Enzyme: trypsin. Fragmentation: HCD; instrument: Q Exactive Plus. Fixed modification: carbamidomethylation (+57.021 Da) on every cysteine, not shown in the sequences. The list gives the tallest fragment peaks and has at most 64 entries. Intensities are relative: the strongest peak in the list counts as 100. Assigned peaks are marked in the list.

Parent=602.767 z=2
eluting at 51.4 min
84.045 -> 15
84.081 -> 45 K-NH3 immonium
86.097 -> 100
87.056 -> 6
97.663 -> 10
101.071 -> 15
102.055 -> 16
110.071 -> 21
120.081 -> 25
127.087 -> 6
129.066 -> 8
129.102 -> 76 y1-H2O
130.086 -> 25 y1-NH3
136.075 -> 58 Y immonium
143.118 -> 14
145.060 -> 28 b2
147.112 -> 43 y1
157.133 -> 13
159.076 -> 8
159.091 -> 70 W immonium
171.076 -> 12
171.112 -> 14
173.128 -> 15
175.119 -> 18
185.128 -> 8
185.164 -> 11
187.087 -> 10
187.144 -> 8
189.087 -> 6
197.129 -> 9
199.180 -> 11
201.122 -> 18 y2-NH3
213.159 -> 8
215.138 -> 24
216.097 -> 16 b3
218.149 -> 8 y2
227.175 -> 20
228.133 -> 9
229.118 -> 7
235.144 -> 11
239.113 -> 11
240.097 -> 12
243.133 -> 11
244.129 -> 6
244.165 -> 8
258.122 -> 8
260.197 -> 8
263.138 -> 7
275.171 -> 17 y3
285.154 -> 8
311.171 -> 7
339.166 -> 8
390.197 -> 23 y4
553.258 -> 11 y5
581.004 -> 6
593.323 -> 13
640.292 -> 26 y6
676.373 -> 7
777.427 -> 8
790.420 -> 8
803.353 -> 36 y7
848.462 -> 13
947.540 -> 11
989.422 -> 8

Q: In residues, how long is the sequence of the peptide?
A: Its length is 11 residues.

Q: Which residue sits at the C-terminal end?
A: Lysine (K).

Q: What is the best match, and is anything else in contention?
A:
#1 SGAWYSYN[Deamidated]GAK, probability 99%

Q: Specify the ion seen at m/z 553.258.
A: The peak at m/z 553.258 is the ion y5, which here means the last 5 residues (YNGAK), charge 1+.

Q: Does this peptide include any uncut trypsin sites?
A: Missed cleavages: none.

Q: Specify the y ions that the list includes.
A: y1, y2, y3, y4, y5, y6 and y7.